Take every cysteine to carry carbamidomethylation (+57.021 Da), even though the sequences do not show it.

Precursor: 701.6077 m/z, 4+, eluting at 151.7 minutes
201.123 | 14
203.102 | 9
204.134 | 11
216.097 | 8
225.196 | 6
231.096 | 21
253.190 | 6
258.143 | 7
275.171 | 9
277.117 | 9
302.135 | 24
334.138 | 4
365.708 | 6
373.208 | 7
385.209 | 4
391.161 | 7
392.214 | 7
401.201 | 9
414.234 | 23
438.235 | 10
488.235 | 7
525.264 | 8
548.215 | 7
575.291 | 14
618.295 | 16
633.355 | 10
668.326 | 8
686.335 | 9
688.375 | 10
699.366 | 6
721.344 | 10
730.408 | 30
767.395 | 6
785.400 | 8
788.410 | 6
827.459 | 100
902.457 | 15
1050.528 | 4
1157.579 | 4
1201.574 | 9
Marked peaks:
  204.134 y2
  392.214 y4
  633.355 y7
  730.408 y8
  365.708 y8 2+
  827.459 y9
  414.234 y9 2+
  1157.579 y12
  902.457 y18 2+
  231.096 b2
  302.135 b3
  401.201 b4
  488.235 b5
  686.335 b7
  785.400 b8
  1050.528 y21-H2O 2+
  668.326 b7-H2O
  767.395 b8-H2O
  203.102 a2
  373.208 a4
  201.123 int(TV)
  216.097 int(SQ)
  258.143 int(AVS)
  277.117 int(FE)
  385.209 int(VSPT)
  391.161 int(FEN)
Leading candidate: TEAVSPTVSQLSAVFENSEPPGALTSGK (0.90)
Mods: none; Monoisotopic mass: 2802.3923 Da; Matched intensity: 75%; Source protein: Neurabin-1 (Ppp1r9a, H3BJD6)

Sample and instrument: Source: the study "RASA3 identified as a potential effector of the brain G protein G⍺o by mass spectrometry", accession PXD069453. Species: Mus musculus. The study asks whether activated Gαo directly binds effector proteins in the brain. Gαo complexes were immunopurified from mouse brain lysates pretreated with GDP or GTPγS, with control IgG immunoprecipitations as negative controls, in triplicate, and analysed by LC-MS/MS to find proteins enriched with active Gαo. Sample conditions: material: whole brain lysate immunoprecipitate; treatment: anti-Gαo IP, GTPγS; dose: 100 µM nucleotide; extract: gel plug in-gel tryptic digest. The digest was prepared with trypsin. Instrument: Q Exactive Plus.